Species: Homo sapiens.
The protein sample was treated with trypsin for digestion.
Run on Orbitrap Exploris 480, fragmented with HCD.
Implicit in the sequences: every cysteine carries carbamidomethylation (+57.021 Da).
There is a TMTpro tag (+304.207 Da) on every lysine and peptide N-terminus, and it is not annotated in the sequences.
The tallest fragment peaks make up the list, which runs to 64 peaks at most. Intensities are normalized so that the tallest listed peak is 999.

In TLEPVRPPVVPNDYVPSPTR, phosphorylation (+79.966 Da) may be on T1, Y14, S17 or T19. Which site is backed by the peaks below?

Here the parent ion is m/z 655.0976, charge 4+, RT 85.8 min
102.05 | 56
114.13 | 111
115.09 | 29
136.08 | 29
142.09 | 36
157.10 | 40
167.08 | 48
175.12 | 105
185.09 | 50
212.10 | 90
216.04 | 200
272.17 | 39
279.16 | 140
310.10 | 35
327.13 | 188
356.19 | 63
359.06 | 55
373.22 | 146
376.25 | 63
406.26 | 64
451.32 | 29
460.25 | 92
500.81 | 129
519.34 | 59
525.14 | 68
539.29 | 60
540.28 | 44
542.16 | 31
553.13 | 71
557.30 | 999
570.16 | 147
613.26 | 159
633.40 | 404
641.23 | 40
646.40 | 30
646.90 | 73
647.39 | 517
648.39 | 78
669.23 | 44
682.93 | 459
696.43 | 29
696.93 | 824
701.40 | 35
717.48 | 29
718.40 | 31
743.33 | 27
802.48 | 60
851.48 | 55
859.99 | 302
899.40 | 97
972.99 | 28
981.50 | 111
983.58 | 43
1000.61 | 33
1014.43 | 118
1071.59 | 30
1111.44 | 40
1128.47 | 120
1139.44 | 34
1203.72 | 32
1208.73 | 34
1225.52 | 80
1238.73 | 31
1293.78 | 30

The modified residue is Y14: TLEPVRPPVVPNDY(+79.97)VPSPTR. Ion evidence (y5²⁺ at 279.16, y5 at 557.30 and b14²⁺ at 981.50) fits Y14, not S17. The ions y5²⁺ at 279.16, y3 at 373.22 and y5 at 557.30 fit Y14 and not T19. Compatible with b9²⁺ at 647.39, b10²⁺ at 696.93 and b13²⁺ at 859.99: Y14. Not compatible: T1.

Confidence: 99%
Identified fragments: Imm-E at 102.05 | Imm-Y at 136.08 | internal PS-CO at 157.10 | internal PS-H2O at 167.08 | y1 at 175.12 | internal PS at 185.09 | internal PN at 212.10 | Imm-Y(ph) at 216.04 | y5²⁺ at 279.16 | internal PND at 327.13 | y3-NH3 at 356.19 | internal DY(+79.97) at 359.06 | y3 at 373.22 | b1 at 406.26 | y4 at 460.25 | b6²⁺ at 500.81 | b2 at 519.34 | y5-H2O at 539.29 | y5-NH3 at 540.28 | y5 at 557.30 | internal PNDY(+79.97) at 570.16 | y10²⁺ at 613.26 | internal PVRPPV at 646.40 | b9²⁺ at 647.39 | b3 at 648.39 | internal PNDY(+79.97)V at 669.23 | b10²⁺ at 696.93 | b12²⁺ at 802.48 | b13-NH3²⁺ at 851.48 | b13²⁺ at 859.99 | y7 at 899.40 | b14-NH3²⁺ at 972.99 | b14²⁺ at 981.50 | b6-NH3 at 983.58 | b6 at 1000.61 | y8 at 1014.43 | y9-NH3 at 1111.44 | y9 at 1128.47 | y10 at 1225.52 | b9 at 1293.78